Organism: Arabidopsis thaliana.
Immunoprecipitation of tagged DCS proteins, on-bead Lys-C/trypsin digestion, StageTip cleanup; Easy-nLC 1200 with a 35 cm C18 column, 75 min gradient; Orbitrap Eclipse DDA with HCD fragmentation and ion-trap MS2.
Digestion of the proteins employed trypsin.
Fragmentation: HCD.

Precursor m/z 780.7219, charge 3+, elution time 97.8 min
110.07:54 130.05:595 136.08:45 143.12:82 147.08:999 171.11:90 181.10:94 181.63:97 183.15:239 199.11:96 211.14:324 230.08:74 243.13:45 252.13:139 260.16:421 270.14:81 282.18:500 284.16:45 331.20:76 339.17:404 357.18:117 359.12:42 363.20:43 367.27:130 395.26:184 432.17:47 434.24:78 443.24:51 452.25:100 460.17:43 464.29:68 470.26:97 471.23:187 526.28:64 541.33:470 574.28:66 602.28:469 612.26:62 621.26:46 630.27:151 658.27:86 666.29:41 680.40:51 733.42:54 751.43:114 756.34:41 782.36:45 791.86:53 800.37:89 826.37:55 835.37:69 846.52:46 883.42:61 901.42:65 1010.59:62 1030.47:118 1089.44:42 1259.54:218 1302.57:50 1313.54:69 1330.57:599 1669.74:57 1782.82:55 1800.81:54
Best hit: AVYHMPTTENDAPTASIPLALQ
P(correct): 99%
Close rivals: none found
Modifications: none
Calculated monoisotopic mass: 2339.1467 Da
Precursor mass error: -1.2 ppm
Share of listed intensity explained: 80%
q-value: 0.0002
Cleavage: one end was not made by the enzyme
Order not shown by the fragments: A1-V2, Y3-H4, P6-T7, N10-D11, P13-I17, P18-L19
Identified fragments:
  110.07 imm H
  130.05 y1-NH3
  136.08 imm Y
  143.12 a2
  147.08 y1
  171.11 b2
  181.10 int PT-H2O
  183.15 int IP-CO
  199.11 int PT
  211.14 int IP
  230.08 int ND
  243.13 y2-NH3
  252.13 int APT-H2O
  260.16 y2
  270.14 int APT
  282.18 int PLA
  331.20 y3
  357.18 int PTAS
  359.12 int END
  395.26 int IPLA
  432.17 int YHM
  443.24 a4
  460.17 int TEND
  470.26 int PTASI
  471.23 b4
  541.33 y5
  574.28 a5
  602.28 b5
  621.26 b11-H2O++
  630.27 b11++
  658.27 int PTTEND
  782.36 b7-H2O
  800.37 b7
  883.42 b8-H2O
  901.42 b8
  1010.59 y10
  1030.47 b9
  1259.54 b11
  1313.54 b12-NH3
  1330.57 b12